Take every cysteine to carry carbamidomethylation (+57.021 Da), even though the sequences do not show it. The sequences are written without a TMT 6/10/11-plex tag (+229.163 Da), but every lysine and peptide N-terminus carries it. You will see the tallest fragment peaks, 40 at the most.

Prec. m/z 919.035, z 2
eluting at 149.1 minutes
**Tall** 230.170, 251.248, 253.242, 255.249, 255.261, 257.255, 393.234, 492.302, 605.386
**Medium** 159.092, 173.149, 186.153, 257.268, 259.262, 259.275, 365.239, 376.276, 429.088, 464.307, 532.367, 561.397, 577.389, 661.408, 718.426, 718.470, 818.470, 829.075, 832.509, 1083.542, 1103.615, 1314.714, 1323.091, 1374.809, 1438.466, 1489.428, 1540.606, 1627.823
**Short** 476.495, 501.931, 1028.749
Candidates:
#1 YVLINWTGEGVK (0.99)
Modifications: only the fixed ones; Intensity explained: 45%; Measured neutral mass: 1836.055 Da
Annotation: 376.276 [y1 +K]; 532.367 [y3 +GV]; 661.408 [y4 +E]; 718.426 [y5 +G]; 393.234 [b1 +Y]; 492.302 [b2 +V]; 605.386 [b3 +L]; 718.470 [b4 +I]; 832.509 [b5 +N]; 365.239 [a1]; 464.307 [a2]; 577.389 [a3]; 159.092 [immonium W]; 230.170 [intact tag]

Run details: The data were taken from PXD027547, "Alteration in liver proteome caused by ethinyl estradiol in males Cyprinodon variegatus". The sample was taken from Cyprinodon variegatus. Sample conditions: run type: fraction series; material: liver; sex: male; TMT mix: 5 ethinyl estradiol 100 ng/L pools and 5 solvent control (DMSO) pools; time: 7 days exposure. Digestion protease: trypsin. The instrument used was LTQ Orbitrap Elite.